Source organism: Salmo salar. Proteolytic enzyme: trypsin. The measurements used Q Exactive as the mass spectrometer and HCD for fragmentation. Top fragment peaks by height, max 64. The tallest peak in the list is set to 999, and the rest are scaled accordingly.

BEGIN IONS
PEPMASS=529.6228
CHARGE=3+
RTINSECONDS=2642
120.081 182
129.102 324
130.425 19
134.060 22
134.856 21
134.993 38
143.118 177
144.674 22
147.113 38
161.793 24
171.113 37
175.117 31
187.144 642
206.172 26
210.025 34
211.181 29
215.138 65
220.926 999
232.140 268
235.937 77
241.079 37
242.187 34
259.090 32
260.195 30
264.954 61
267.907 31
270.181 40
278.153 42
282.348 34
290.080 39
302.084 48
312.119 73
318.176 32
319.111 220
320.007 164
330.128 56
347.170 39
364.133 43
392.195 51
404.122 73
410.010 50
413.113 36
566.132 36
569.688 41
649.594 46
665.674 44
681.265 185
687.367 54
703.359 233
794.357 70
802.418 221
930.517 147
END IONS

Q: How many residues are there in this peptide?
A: Length: 14 residues.

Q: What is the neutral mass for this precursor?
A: Taking the proton mass 1.00728 off the m/z and then multiplying by 3 gives 1585.847 Da.

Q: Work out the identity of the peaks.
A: 175.12 y1, 232.14 y2, 347.17 y3, 703.36 y6, 802.42 y7, 930.52 y8, 215.14 b2, 187.14 a2, 312.12 int EEA-H2O, 330.13 int EEA

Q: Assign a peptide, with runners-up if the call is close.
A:
- TIEEALKVGWLDGR (prob. 0.99)

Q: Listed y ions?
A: y1, y2, y3, y6, y7 and y8.